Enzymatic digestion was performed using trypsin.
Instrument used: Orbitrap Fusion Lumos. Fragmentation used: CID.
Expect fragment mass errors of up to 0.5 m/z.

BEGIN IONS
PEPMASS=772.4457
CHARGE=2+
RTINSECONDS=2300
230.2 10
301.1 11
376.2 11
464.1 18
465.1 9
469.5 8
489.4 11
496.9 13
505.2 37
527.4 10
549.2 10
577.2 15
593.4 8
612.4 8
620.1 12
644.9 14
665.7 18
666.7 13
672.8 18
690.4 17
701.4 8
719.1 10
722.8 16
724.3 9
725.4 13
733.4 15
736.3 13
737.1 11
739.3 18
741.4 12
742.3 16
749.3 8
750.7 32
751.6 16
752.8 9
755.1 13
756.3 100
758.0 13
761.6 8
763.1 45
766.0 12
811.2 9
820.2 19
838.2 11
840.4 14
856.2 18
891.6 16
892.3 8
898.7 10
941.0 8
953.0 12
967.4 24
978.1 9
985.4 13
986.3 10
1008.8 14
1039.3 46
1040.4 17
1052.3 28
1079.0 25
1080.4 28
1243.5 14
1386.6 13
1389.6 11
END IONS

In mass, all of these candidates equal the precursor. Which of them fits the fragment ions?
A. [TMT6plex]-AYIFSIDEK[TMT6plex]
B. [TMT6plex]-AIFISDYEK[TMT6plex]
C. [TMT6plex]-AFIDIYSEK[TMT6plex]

A, [TMT6plex]-AYIFSIDEK[TMT6plex]. b and y ions matched in the spectrum: 14 for A, 6 for B and 8 for C.

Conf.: almost certain
Assignments: 1039.3: b7, 763.1: parent-H2O++, 505.2: y2, 1080.4: y7, 967.4: y6, 820.2: y5, 464.1: b2, 1040.4: b7 isotope, 733.4: y4, 577.2: b3, 1243.5: y8, 620.1: y3, 301.1: b1, 376.2: y1, 549.2: a3, 724.3: b4, 811.2: b5